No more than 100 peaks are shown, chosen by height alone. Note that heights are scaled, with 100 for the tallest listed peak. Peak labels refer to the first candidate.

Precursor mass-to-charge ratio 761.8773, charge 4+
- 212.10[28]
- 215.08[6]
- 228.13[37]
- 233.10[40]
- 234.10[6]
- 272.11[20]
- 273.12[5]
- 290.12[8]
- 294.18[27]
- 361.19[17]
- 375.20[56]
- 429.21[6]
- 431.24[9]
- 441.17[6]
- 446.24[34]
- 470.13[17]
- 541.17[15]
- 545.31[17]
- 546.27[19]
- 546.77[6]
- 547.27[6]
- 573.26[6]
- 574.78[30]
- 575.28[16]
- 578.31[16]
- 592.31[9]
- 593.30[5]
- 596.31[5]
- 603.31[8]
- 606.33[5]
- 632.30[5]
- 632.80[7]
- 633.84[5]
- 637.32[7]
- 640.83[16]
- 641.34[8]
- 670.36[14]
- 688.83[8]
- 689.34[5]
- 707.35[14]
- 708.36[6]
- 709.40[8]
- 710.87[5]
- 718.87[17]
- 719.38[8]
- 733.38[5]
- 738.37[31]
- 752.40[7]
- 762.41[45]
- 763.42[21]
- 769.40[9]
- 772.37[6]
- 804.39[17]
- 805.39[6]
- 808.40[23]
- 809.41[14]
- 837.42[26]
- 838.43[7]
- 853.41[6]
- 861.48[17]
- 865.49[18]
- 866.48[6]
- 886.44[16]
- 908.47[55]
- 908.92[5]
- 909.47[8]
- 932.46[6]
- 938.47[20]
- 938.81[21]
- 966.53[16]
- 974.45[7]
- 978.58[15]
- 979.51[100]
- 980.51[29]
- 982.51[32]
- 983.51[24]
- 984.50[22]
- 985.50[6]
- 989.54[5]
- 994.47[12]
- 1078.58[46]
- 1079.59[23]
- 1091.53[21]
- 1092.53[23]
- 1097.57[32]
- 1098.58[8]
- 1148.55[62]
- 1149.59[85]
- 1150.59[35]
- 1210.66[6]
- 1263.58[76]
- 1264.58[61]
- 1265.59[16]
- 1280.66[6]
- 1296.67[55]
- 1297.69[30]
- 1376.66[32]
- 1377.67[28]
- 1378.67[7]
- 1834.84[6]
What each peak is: 294.18 (y2+); 431.24 (y3+); 578.31 (y4+); 707.35 (y5+); 808.40 (y6+); 994.47 (y7+); 1091.53 (y8+); 546.27 (y8++); 1148.55 (y9+); 574.78 (y9++); 1263.58 (y10+); 632.30 (y10++); 1376.66 (y11+); 688.83 (y11++); 853.41 (y15++); 1834.84 (y16+); 974.45 (y17++); 233.10 (b2+); 290.12 (b3+); 984.50 (b10+); 1097.57 (b11+); 1210.66 (b12+); 670.36 (b13++); 689.34 (y5-H2O+); 772.37 (y13-H2O++); 908.92 (y16-H2O++); 215.08 (b2-H2O+); 272.11 (b3-H2O+); 738.37 (b8-H2O+); 733.38 (b15-H2O++); 273.12 (int. SNA); 234.10 (b2+ isotope); 575.28 (y9++ isotope); 708.36 (y5+ isotope); 809.41 (y6+ isotope); 985.50 (b10+ isotope); 1092.53 (y8+ isotope); 1098.58 (b11+ isotope); 1264.58 (y10+ isotope); 1265.59 (y10+ 2nd isotope); 1377.67 (y11+ isotope); 1378.67 (y11+ 2nd isotope)
Best match: MTGVGGRPEVIIEGSNALDGPWTEFHFK
Confidence: 99%
Modifications: none | Monoisotopic mass: 3043.4862 Da | Mass error: -2.0 ppm | Explained intensity: 40% | Bond coverage: 16 of 27 | Protein match: Lipase maturation factor (NEZAVI_LOCUS13914, A0A9P0HPM0) | Organism: Nezara viridula | Neutral mass: 3043.480 Da | Residues whose order the peaks leave open: M1-T2, V4-V10, G14-A17, F27-K28
Probable second peptide in the scan: NLFAVAAVTDVEFK/2 at m/z 762.41, with 228.13 (b2+); 375.20 (b3+); 446.24 (b4+); 545.31 (b5+); 637.32 (y5+); 908.47 (y8+); 979.51 (y9+); 1078.58 (y10+); 1296.67 (y12+)

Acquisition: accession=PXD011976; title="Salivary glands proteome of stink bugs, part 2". Sample organism: Nezara viridula. Conditions of this sample: material: salivary glands; sex and stage: mature female; extract: soluble protein extract, trypsin digest. The proteins had been digested by trypsin. Analysis was carried out on Q Exactive Plus.